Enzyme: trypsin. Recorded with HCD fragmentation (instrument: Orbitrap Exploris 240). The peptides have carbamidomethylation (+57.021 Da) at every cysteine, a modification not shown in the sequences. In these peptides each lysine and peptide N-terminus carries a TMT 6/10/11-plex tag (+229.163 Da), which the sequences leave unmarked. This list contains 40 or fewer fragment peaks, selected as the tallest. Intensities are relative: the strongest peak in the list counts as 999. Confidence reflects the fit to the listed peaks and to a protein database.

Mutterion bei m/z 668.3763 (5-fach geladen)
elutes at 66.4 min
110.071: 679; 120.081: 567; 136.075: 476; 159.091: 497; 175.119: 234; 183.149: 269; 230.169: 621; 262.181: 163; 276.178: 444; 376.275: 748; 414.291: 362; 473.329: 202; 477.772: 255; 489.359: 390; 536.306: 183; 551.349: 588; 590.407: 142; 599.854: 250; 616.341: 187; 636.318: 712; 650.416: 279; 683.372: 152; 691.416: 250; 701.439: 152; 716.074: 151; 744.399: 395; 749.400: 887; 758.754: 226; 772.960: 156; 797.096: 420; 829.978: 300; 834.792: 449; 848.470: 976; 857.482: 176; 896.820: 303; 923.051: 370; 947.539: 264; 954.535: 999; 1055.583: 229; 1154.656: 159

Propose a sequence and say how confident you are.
{"LAHVWLDEYKEQYFSLRPDLK": 0.99}

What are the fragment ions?
376.275 y1 +K | 489.359 y2 +L | 701.439 y4 +PD | 758.754 y14+++ | 797.096 y15+++ +D | 834.792 y16+++ +L | 896.820 y17+++ +W | 414.291 b2 +LA | 551.349 b3 +H | 276.178 b3++ | 650.416 b4 +V | 857.482 b10++ | 110.071 imm(H) | 120.081 imm(F) | 136.075 imm(Y) | 159.091 imm(W) | 230.169 cleaved tag

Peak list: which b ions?
b2, b3, b4 and b10.

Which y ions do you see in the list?
y1, y2, y4, y14, y15, y16 and y17.

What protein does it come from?
Polypeptide N-acetylgalactosaminyltransferase 11 (Galnt11, Q921L8), residues 402 to 422.